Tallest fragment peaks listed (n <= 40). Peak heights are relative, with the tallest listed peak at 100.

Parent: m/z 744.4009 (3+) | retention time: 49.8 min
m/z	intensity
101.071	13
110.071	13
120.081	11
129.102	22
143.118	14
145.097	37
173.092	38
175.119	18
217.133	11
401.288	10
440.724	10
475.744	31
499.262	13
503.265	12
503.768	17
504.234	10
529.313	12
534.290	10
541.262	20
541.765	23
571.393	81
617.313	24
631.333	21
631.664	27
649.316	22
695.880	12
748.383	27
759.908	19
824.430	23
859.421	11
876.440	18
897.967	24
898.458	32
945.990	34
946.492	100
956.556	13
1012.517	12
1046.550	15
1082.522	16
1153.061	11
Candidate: GIPFMQIPTTVVAQVDSSVGGK (prob. 60%)
Measured neutral mass: 2230.181 Da
Fragment ions:
immonium Q	101.071
immonium F	120.081
y1-H2O	129.102
a2	143.118
y6	534.290
y7	649.316
y8	748.383
y9-NH3	859.421
y9	876.440
y11	1046.550

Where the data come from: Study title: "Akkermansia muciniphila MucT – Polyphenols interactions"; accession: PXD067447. Biological source: Akkermansia muciniphila ATCC BAA-835. Sample details: strain: MucT (ATCC BAA-835); material: cells; medium: basal medium; treatment: vehicle control; time: 21 h. Digest: trypsin. Instrument used: Orbitrap Exploris 480. Fragmentation used: HCD.